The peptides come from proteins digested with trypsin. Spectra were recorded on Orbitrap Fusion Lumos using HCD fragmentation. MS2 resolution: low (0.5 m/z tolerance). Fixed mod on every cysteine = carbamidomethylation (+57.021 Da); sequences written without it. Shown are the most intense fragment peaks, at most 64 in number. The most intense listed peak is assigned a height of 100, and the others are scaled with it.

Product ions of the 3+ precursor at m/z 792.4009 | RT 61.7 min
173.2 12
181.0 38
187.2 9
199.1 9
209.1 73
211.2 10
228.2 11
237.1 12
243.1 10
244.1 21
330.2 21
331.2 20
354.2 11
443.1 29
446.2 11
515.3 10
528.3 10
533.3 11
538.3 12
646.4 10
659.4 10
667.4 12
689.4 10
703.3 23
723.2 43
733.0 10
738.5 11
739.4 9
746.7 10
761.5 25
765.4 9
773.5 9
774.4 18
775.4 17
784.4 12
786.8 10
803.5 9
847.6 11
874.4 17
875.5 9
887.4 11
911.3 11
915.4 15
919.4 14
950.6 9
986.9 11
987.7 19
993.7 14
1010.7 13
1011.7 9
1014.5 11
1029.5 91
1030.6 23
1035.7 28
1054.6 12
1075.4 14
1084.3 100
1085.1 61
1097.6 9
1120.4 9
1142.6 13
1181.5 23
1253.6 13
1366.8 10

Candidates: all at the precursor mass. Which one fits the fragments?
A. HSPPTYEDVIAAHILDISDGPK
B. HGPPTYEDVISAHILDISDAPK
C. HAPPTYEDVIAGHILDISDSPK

Answer: C

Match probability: 0.99
Ion assignments: y2 (244.1) | y4 (446.2) | y5 (533.3) | y6 (646.4) | y7 (761.5) | y8 (874.4) | y9 (987.7) | y11 (1181.5) | y14(2+) (733.0) | y18(2+) (986.9) | y19(2+) (1035.7) | y20(2+) (1084.3) | y20(3+) (723.2) | b2 (209.1) | b6 (667.4) | b8 (911.3) | y5-H2O (515.3) | a2 (181.0) | p-H2O(3+) (786.8) | y8 iso1 (875.5)